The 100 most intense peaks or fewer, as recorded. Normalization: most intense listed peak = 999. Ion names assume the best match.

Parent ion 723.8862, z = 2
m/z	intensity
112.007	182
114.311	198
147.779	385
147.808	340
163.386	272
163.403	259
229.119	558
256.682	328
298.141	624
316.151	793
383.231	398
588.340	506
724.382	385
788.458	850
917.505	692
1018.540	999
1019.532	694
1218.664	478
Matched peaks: 588.340: y5 | 788.458: y7 | 917.505: y8 | 1018.540: y9 | 1218.664: y11 | 229.119: b2 | 316.151: b3 | 298.141: b3-H2O
Suggested sequence: IDSLTESIAQLEK, probability 0.99
Modified residues: none
Elemental formula: C62H107N15O24
Mass error: -2.4 ppm
Share of listed intensity explained: 62%
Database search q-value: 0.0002
Protein match: Progesterone-induced-blocking factor 1 (PIBF1, Q8WXW3)
Protein positions: 640-652
Species: Homo sapiens
Order taken from the database: I1-D2, S7-I8, A9-K13

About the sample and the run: Material from Homo sapiens was analysed. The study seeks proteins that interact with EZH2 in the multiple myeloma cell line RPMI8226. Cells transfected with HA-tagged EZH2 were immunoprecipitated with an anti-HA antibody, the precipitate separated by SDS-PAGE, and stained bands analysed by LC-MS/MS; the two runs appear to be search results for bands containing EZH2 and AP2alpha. The sample: strain: RPMI8226; material: myeloma cell line immunoprecipitate; genotype: transfected with HA-EZH2 plasmid; treatment: anti-HA immunoprecipitation (bait HA-EZH2); extract: anti-HA immunoprecipitate, SDS-PAGE gel band, trypsin digest. Digestion of the proteins employed trypsin. Instrument: LTQ Orbitrap; fragmentation: HCD.